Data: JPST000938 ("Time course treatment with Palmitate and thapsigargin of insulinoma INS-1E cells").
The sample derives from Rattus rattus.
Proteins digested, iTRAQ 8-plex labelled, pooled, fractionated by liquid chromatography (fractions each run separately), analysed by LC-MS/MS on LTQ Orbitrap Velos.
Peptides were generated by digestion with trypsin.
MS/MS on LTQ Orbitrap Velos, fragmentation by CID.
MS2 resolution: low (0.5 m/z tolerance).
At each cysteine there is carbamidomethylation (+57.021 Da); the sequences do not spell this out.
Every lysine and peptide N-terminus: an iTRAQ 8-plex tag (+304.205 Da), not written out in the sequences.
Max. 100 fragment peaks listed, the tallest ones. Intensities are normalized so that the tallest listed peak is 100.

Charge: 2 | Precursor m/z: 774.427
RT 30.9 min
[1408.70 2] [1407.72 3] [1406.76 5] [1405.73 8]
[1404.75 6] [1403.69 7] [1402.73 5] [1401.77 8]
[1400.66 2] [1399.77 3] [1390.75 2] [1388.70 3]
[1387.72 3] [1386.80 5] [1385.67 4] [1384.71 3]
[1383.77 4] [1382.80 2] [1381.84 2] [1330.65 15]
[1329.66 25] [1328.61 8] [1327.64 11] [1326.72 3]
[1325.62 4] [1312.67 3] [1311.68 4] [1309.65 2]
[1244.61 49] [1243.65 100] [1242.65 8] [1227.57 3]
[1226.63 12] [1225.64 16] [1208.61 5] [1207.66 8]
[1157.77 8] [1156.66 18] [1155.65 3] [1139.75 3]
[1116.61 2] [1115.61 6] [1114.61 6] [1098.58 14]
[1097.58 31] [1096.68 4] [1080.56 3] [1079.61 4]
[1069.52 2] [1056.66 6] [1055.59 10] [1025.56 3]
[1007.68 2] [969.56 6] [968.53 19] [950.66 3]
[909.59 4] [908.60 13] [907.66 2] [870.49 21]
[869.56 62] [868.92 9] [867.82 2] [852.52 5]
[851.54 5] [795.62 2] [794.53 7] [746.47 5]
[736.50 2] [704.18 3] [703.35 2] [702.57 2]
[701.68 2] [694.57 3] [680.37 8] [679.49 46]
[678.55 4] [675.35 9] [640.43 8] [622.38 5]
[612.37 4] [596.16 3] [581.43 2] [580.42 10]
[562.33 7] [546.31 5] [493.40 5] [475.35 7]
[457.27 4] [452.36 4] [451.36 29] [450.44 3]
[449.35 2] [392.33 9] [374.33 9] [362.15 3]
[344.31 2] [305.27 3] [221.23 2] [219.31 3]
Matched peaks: y1 = 451.36 | y2 = 580.42 | y3 = 679.49 | y4 = 794.53 | y5 = 908.60 | y6 = 1055.59 | y7 = 1156.66 | b1 = 392.33 | b2 = 493.40 | b3 = 640.43 | b5 = 869.56 | b6 = 968.53 | b7 = 1097.58 | y2-H2O = 562.33 | b2-H2O = 475.35 | b3-H2O = 622.38 | b4-H2O = 736.50 | b5-H2O = 851.54 | b5-NH3 = 852.52 | b7-H2O = 1079.61 | a3 = 612.37 | y1+i = 452.36 | y2+i = 581.43 | y3+i = 680.37 | y4+i = 795.62 | b5+i = 870.49 | y5+i = 909.59 | b6+i = 969.56 | y6+i = 1056.66 | b7+i = 1098.58 | y7+i = 1157.77
Top candidate: STFNDVEK - 0.99
Mods: only the fixed ones | Theoretical neutral mass: 1546.8452 Da | Explained intensity: 45% | Source protein: Activity-dependent neuroprotector homeobox protein (Adnp, Q9JKL8) | Residues: 519-526 | Neutral mass: 1546.839 Da